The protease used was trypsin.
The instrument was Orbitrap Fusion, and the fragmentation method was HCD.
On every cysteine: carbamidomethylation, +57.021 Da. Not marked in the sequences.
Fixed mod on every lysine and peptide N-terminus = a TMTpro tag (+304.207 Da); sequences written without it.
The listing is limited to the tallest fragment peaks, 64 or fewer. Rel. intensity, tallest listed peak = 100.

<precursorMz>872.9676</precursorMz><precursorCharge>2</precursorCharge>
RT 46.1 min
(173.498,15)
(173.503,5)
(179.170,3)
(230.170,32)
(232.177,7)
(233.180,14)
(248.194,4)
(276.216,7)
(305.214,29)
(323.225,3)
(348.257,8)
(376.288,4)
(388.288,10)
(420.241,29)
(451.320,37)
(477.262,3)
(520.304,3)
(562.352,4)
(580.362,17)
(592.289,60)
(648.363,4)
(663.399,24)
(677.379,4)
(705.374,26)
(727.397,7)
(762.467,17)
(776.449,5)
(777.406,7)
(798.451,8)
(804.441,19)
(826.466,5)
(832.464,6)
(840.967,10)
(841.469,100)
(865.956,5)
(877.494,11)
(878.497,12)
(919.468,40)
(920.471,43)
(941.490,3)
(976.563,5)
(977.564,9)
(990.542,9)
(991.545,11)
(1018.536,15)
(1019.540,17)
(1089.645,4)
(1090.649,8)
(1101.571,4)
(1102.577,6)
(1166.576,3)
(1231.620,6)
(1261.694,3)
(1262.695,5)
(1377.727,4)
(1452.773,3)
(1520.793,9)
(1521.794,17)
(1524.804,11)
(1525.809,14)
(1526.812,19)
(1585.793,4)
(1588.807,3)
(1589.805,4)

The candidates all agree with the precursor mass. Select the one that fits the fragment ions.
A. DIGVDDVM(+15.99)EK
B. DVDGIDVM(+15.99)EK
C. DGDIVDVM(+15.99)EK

C.

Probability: 99%
Ion assignments: 592.289 = b3+; 920.471 = b6+ iso1; 919.468 = b6+; 451.320 = y1+; 305.214 = intact tag; 420.241 = b1+; 705.374 = b4+; 663.399 = y3-CH4SO+; 804.441 = b5+; 762.467 = y4-CH4SO+; 1019.540 = b7+ iso1; 580.362 = y2+; 1018.536 = b7+; 878.497 = y5-CH4SO+ iso1; 877.494 = y5-CH4SO+; 991.545 = a7+ iso1; 840.967 = precursor-CH4SO++; 990.542 = a7+; 727.397 = y3+; 976.563 = y6-CH4SO+; 1262.695 = y9-CH4SO+ iso1; 826.466 = y4+; 776.449 = a5+; 677.379 = a4+; 1101.571 = b8-CH4SO+; 1089.645 = y7-CH4SO+; 562.352 = y2-H2O+; 1261.694 = y9-CH4SO+; 477.262 = b2+; 941.490 = y5+